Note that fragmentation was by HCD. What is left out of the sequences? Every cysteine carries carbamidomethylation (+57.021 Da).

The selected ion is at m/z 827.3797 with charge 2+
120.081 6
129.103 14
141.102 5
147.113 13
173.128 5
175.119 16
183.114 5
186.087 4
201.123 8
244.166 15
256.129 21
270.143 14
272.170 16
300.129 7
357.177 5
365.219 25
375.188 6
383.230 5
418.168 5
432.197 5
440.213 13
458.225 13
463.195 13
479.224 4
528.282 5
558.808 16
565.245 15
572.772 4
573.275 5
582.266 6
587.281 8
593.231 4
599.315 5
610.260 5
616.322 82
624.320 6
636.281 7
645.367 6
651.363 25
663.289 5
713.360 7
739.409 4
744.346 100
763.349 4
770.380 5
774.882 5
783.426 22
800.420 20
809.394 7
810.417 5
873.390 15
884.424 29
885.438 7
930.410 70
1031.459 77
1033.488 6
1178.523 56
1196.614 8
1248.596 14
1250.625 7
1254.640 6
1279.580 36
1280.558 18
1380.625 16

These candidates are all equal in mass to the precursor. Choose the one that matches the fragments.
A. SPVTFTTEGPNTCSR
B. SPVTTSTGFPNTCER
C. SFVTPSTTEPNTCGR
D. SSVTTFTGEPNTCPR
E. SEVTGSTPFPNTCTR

Answer D: SSVTTFTGEPNTCPR.

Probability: 0.99
Fragment assignments:
- Imm-F, 120.081
- internal VT-CO, 173.128
- y1, 175.119
- internal VT-H2O, 183.114
- internal VT, 201.123
- b3-H2O, 256.129
- y2, 272.170
- b4-H2O, 357.177
- b4, 375.188
- b5-H2O, 458.225
- y6, 744.346
- y7, 873.390
- y8, 930.410
- y9, 1031.459
- y10, 1178.523
- y11, 1279.580
- y12, 1380.625